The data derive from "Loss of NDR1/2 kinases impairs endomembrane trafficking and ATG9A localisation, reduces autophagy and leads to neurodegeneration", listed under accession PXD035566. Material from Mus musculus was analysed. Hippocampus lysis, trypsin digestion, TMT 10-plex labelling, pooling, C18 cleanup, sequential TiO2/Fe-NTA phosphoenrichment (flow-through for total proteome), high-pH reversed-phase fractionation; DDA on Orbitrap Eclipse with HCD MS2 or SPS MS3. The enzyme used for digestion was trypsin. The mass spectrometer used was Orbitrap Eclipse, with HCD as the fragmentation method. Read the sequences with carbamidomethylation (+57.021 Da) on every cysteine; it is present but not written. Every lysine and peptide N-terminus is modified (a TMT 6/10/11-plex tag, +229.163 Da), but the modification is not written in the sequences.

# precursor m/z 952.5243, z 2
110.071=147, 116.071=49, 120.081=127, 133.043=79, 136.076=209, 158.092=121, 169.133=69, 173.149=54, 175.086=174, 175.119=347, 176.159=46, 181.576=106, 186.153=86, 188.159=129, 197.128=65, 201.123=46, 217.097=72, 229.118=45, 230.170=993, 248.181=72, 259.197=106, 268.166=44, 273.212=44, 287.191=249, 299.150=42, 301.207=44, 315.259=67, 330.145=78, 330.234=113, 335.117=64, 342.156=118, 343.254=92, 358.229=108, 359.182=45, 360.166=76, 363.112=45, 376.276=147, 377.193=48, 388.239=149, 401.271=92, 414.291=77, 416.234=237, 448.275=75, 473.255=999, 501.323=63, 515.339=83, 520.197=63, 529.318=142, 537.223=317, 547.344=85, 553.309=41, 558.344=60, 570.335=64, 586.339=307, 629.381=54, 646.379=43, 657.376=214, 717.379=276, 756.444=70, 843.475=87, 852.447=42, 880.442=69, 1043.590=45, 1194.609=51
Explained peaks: y(1) at 175.119, y(5) at 570.335, b(1) at 287.191, b(2) at 416.234, b(3) at 529.318, b(4) at 657.376, b(5) at 756.444, b(6) at 843.475, b(8) at 1043.590, y(1)-17 at 158.092, y(5)-17 at 553.309, a(1) at 259.197, a(2) at 388.239, a(3) at 501.323, a(4) at 629.381, internal-PVA at 268.166, Y immonium at 136.076, cleaved tag at 230.170
Proposed peptide: GELQVSLSYQPVAQR (99%)
Modified residues: only the fixed ones
Molecular formula: C81[13C]4H139N22[15N]O26
Calculated monoisotopic mass: 1903.0366 Da
Intensity explained: 39%
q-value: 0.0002
From protein: Synaptotagmin-11 (Syt11, Q9R0N3)
Residues: 292-306
Species: Mus musculus
Stretches of unproven order: L7-S8, Y9-Q10, P11-Q14